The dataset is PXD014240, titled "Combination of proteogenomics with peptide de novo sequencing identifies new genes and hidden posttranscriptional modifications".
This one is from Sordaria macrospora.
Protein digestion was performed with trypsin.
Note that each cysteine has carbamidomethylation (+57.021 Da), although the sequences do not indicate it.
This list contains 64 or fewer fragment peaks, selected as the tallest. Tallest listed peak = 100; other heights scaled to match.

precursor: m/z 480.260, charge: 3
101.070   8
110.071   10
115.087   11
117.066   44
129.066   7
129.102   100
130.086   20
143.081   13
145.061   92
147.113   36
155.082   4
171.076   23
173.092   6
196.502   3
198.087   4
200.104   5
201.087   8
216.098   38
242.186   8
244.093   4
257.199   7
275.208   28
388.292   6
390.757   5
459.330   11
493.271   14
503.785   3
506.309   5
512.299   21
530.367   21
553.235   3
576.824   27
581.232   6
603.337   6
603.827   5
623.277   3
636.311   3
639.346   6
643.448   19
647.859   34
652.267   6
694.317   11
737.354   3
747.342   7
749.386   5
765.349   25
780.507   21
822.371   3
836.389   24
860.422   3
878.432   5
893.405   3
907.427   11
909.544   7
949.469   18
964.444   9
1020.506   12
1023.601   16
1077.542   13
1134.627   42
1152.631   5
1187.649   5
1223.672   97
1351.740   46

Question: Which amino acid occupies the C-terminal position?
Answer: The residue is lysine (K).

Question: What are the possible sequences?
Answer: SGAAENEHLAAIKK
Probability: 99%

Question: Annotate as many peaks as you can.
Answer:
101.07 internal-GA-CO
110.07 immonium H
115.09 internal-AA-CO
117.07 a2
129.07 internal-GA
129.10 y1-H2O
130.09 y1-NH3
143.08 internal-AA
145.06 b2
147.11 y1
173.09 internal-AE-CO
198.09 b3-H2O
200.10 internal-GAA
201.09 internal-AE
216.10 b3
242.19 internal-IK
244.09 internal-EN
257.20 y2-H2O
275.21 y2
388.29 y3
390.76 y7 2+
459.33 y4
503.79 y9-NH3 2+
512.30 y9 2+
530.37 y5
576.82 y10 2+
603.34 y11-H2O 2+
603.83 y11-NH3 2+
639.35 y12-NH3 2+
643.45 y6
647.86 y12 2+
780.51 y7
909.54 y8
1023.60 y9
1134.63 y10-H2O
1152.63 y10
1223.67 y11
1351.74 y13

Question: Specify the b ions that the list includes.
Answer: b2 and b3.